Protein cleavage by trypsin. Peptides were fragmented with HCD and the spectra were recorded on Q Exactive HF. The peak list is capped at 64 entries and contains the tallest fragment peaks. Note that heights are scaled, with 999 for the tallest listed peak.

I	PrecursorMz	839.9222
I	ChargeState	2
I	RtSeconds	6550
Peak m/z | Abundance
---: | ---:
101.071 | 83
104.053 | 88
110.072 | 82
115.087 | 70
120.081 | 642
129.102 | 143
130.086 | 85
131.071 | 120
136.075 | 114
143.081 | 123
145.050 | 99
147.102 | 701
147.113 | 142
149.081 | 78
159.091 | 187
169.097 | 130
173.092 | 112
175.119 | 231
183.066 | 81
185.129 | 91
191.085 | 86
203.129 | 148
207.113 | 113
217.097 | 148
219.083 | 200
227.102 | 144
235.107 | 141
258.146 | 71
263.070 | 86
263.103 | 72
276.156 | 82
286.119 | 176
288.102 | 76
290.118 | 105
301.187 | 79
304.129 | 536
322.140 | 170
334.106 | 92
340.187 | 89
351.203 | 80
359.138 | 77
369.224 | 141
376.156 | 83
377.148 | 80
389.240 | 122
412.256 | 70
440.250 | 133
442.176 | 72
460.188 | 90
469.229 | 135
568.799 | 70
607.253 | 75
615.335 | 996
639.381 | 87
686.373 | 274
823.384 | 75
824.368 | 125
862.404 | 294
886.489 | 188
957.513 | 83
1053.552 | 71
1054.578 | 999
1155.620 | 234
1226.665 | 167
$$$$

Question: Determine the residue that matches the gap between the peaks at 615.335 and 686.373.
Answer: Observed difference: 71.038. Matching residue: alanine (A). Residue mass: 71.037.

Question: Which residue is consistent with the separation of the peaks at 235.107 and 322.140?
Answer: The two peaks differ by 87.033; this matches serine (S), residue mass 87.032.

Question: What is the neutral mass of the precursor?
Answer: 1677.830 Da [(m/z − 1.00728) × 2].

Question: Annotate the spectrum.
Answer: 147.113 y1 +K; 276.156 y2 +E; 389.240 y3 +I; 615.335 y5 +PE; 686.373 y6 +A; 886.489 y8 +SL; 1054.578 y10 +PA; 1155.620 y11 +T; 1226.665 y12 +A; 235.107 b2 +FS; 322.140 b3 +S; 129.102 y1-H2O; 130.086 y1-NH3; 258.146 y2-H2O; 217.097 b2-H2O; 304.129 b3-H2O; 607.253 b6-H2O; 207.113 a2; 169.097 internal PA; 173.092 internal AT; 185.129 internal LA; 227.102 internal PE; 290.118 internal SMA; 340.187 internal PEI; 377.148 internal SSMA; 440.250 internal PASLA; 469.229 internal PEIE; 104.053 immonium M; 120.081 immonium F

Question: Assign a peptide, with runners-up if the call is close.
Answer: FSSMATPASLAPEIEK
Est. probability: 99%

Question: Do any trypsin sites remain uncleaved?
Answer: It has none.